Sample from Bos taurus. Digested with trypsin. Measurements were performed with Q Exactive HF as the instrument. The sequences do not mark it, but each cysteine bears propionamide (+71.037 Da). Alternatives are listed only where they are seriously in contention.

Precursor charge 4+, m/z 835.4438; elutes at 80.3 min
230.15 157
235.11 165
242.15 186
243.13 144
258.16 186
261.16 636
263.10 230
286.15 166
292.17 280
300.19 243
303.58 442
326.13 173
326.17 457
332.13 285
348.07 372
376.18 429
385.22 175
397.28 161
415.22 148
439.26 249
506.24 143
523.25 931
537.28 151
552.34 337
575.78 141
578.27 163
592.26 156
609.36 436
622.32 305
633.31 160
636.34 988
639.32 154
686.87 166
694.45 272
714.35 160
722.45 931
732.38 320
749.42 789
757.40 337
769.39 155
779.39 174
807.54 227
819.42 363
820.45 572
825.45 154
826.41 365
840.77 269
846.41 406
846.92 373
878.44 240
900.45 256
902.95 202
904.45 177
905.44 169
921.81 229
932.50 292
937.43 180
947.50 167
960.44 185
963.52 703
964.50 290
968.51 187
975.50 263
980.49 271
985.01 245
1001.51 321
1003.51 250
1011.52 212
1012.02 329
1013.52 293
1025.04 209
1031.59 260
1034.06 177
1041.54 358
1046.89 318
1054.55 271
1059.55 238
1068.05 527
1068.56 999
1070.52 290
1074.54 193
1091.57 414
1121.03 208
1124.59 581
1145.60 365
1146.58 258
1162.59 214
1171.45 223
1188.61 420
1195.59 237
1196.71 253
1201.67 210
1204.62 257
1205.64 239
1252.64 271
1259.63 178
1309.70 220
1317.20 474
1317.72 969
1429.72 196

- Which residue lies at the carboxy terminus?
  Lysine (K).

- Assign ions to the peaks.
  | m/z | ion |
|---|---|
| 261.16 | y2 +NK |
| 376.18 | y3 +D |
| 523.25 | y4 +F |
| 636.34 | y5 +I |
| 749.42 | y6 +L |
| 820.45 | y7 +A |
| 963.52 | y8 +E[+14.0157] |
| 1091.57 | y9 +Q |
| 1317.72 | y11 +LI |
| 1317.20 | y22++ |
| 975.50 | y24+++ +YK |
| 1046.89 | y26+++ +VD |
| 300.19 | b3 +SIV |
| 415.22 | b4 +D |
| 1145.60 | b10 |
| 947.50 | b16++ |
| 1011.52 | b17++ +Q |
| 1068.05 | b18++ +L |
| 1124.59 | b19++ +I |
| 1188.61 | b20++ +Q |
| 732.38 | y6-NH3 |
| 1074.54 | y9-NH3 |
| 537.28 | y9-H2O++ |
| 1146.58 | y19-NH3++ |
| 900.45 | b8-NH3 |
| 1013.52 | b9-NH3 |
| 1059.55 | b18-NH3++ |
| 1012.02 | b17++ 13C |

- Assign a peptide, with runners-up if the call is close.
  SIVDYKPNLDLLEQQHQLIQE[+14.0157]ALIFDNK (90%)

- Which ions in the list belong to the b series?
  b3, b4, b10, b16, b17, b18, b19 and b20.

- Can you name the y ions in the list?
  y2, y3, y4, y5, y6, y7, y8, y9, y11, y22, y24 and y26.